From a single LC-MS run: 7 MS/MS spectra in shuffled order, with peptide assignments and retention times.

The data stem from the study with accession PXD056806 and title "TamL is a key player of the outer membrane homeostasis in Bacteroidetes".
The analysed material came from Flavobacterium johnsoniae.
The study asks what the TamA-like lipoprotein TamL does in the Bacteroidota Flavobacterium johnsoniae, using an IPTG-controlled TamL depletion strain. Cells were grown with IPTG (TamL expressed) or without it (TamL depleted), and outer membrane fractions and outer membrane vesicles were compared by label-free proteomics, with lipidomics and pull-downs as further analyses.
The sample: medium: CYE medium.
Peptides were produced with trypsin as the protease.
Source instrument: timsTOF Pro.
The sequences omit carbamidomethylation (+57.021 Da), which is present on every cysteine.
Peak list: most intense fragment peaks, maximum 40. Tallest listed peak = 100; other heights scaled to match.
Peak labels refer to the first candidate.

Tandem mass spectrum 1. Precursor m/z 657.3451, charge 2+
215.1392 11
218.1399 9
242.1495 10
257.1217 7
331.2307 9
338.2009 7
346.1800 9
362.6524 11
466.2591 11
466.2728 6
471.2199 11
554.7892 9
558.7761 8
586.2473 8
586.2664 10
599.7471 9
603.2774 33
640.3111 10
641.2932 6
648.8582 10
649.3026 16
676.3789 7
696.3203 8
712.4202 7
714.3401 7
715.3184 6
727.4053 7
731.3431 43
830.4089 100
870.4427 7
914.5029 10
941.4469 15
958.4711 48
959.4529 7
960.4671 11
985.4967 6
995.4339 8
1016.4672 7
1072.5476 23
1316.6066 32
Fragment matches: {"346.1800": "y3", "603.2774": "y5", "731.3431": "y6", "830.4089": "y7", "958.4711": "y8", "586.2664": "y5-NH3", "941.4469": "y8-NH3", "471.2199": "y8-NH3²⁺", "338.2009": "b3-H2O", "466.2728": "b4-H2O", "215.1392": "a2", "242.1495": "internal LQ", "257.1217": "internal QQ"}
Candidates, best first:
1. EILQVQQEGNR (99%)
RT: 27.7 min

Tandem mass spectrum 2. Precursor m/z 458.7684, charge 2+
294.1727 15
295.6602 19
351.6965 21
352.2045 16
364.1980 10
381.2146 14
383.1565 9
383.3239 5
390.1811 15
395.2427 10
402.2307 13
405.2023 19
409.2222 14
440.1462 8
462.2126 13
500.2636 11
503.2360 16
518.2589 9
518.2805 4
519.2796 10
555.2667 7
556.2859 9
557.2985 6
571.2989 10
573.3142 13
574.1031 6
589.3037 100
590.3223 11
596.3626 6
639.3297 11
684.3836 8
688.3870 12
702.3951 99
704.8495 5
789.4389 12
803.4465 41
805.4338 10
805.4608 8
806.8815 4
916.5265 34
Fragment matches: {"381.2146": "y3", "518.2805": "y4", "589.3037": "y5", "702.3951": "y6", "351.6965": "y6²⁺", "803.4465": "y7", "402.2307": "y7²⁺", "500.2636": "y4-H2O", "571.2989": "y5-H2O", "684.3836": "y6-H2O", "916.5265": "precursor", "409.2222": "internal LAHS"}
Candidates, best first:
1. LTLAHSFK (99%)
RT: 28.2 min

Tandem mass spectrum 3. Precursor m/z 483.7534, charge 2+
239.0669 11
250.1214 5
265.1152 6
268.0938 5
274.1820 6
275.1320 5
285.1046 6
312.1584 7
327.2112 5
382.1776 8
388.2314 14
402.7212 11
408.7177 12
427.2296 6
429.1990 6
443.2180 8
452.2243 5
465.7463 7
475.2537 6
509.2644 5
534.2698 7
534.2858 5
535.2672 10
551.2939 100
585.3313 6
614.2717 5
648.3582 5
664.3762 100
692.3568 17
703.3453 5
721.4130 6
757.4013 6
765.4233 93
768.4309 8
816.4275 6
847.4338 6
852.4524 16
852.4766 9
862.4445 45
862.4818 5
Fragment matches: {"274.1820": "y2", "388.2314": "y3", "551.2939": "y4", "664.3762": "y5", "765.4233": "y6", "852.4524": "y7", "534.2698": "y4-NH3", "275.1320": "a3"}
Candidates, best first:
1. NSTLYNVR (99%)
RT: 21.6 min

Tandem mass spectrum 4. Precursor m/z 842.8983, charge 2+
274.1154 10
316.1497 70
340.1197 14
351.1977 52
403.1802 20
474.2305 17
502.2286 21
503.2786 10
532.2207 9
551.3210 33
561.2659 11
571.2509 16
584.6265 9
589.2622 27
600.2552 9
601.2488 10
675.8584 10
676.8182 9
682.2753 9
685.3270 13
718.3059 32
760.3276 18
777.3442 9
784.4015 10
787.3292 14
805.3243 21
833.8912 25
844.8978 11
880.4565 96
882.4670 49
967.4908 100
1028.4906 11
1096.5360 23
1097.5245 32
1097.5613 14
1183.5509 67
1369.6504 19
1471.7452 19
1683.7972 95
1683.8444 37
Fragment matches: {"351.1977": "y3", "551.3210": "y5", "880.4565": "y8", "967.4908": "y9", "1096.5360": "y10", "1183.5509": "y11", "1369.6504": "y12", "685.3270": "y12²⁺", "316.1497": "b3", "502.2286": "b4", "589.2622": "b5", "718.3059": "b6", "805.3243": "b7", "676.8182": "y12-NH3²⁺", "571.2509": "b5-H2O", "787.3292": "b7-H2O", "474.2305": "a4", "561.2659": "a5", "777.3442": "a7", "833.8912": "precursor-H2O²⁺"}
Candidates, best first:
1. SLDWSESPTMTVFGK (99%)
RT: 73.5 min

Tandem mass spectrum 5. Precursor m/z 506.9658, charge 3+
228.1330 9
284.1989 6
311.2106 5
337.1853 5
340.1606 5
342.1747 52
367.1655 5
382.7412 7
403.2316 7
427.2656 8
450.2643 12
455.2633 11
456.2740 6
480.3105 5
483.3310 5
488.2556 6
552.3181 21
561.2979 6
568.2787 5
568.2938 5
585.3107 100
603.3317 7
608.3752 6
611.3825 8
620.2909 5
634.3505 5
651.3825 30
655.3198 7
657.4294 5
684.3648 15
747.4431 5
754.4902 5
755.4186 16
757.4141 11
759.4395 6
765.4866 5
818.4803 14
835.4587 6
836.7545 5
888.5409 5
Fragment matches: {"488.2556": "y4", "585.3107": "y5", "755.4186": "y7", "228.1330": "b2", "342.1747": "b3", "455.2633": "b4", "552.3181": "b5", "651.3825": "b6", "568.2787": "y5-NH3", "634.3505": "b6-NH3", "747.4431": "b7-NH3", "818.4803": "b8-NH3", "427.2656": "a4", "284.1989": "internal VLA", "340.1606": "internal PQN"}
Candidates, best first:
1. NLNIPVLAVPQNAR (99%)
RT: 72.6 min

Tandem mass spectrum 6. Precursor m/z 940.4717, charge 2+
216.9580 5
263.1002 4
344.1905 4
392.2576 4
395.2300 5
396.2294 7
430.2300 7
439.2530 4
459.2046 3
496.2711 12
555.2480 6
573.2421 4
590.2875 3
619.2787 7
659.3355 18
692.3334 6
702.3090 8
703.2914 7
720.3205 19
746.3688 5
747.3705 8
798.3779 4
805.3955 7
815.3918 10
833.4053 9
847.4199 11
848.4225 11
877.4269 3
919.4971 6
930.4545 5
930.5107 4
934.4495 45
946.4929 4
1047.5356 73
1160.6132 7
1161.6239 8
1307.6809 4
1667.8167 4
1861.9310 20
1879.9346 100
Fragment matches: {"395.2300": "y3", "496.2711": "y4", "659.3355": "y5", "746.3688": "y6", "847.4199": "y7", "934.4495": "y8", "1047.5356": "y9", "1160.6132": "y10", "1307.6809": "y11", "573.2421": "b5", "720.3205": "b6", "833.4053": "b7", "946.4929": "b8", "555.2480": "b5-H2O", "702.3090": "b6-H2O", "703.2914": "b6-NH3", "815.3918": "b7-H2O", "1879.9346": "precursor", "263.1002": "internal DF", "848.4225": "y7+i", "1161.6239": "y10+i"}
Candidates, best first:
1. LTENDFILSTSYTFTK (98%)
RT: 74.6 min

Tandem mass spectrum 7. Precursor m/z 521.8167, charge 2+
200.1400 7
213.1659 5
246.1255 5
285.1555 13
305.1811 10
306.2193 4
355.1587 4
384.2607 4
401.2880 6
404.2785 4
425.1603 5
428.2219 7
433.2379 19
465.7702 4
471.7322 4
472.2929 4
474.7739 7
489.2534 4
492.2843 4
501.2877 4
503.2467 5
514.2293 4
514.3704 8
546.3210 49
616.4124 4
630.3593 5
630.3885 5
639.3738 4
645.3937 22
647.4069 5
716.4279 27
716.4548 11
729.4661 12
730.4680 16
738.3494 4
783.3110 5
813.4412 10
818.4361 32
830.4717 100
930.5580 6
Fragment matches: {"305.1811": "y3", "433.2379": "y4", "546.3210": "y5", "645.3937": "y6", "716.4279": "y7", "830.4717": "y8", "813.4412": "y8-NH3", "285.1555": "internal VNA"}
Candidates, best first:
1. LVNAVIQASK (99%)
RT: 31.9 min